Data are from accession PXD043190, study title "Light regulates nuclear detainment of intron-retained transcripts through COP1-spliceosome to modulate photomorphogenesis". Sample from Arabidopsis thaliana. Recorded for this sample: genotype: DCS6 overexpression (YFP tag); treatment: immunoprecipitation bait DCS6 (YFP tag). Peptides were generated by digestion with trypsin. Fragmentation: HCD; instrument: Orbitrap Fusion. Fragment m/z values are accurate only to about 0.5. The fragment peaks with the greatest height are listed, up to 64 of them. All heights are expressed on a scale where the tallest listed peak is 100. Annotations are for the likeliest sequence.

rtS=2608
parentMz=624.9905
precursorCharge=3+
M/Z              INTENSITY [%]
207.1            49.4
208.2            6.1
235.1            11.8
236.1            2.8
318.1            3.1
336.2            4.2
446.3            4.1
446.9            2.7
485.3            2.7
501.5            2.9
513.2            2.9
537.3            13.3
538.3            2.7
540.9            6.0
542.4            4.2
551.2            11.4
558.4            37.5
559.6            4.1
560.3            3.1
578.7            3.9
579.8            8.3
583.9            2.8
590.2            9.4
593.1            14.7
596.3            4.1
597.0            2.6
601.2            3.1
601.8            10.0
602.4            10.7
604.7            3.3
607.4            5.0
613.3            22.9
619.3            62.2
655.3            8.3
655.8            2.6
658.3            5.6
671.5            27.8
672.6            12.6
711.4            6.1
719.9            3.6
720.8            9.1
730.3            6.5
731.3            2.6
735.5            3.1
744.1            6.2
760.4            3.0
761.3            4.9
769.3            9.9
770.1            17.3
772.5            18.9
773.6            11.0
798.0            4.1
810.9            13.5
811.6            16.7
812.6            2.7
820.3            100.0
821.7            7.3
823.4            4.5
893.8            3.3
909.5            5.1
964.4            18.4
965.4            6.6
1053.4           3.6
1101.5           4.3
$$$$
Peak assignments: a2 (207.1) | b2 (235.1) | b3-H2O (318.1) | b3 (336.2) | y4 (501.5) | b9++ (551.2) | y5 (558.4) | y5 iso1 (559.6) | b10-H2O++ (593.1) | b10++ (601.8) | precursor-H2O+++ (619.3) | y11++ (655.3) | b11++ (658.3) | y6 (671.5) | y6 iso1 (672.6) | y12++ (719.9) | b13++ (744.1) | y13++ (769.3) | y7 (772.5) | y7 iso1 (773.6) | y14++ (820.3) | y8 (909.5) | b8 (964.4) | b8 iso1 (965.4) | b9 (1101.5)
Proposed peptides: {"SFTVEREDHTIGNIVR": 0.99}
Elemental formula: C80H129N25O27; Mass error: +0.4 ppm; Explained intensity: 65%; Protein: DNA-directed RNA polymerases II, IV and V subunit 11 (NRPB11, Q38859); Position in protein: 32-47; Taxon: Arabidopsis thaliana; Measured neutral mass: 1871.950 Da